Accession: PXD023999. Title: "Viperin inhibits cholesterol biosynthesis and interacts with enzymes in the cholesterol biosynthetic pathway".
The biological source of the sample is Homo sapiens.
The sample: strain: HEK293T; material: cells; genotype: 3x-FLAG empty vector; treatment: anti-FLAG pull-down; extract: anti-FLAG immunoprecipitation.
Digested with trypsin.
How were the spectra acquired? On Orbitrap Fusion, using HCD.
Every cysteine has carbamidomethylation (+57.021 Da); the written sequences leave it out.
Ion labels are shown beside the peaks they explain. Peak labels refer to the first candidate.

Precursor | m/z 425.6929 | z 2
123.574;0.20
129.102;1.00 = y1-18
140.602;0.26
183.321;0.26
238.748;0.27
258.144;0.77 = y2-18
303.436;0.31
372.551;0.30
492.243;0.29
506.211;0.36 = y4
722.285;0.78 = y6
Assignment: KSEDDEK
Probability: 90%
Theoretical neutral mass: 849.3716 Da | Precursor error: -0.4 ppm | Explained intensity: 61% | Bond coverage: 2 of 6 | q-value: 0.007 | Protein: SAP domain-containing ribonucleoprotein (SARNP, P82979) | Residues: 167-173 | Taxon: Homo sapiens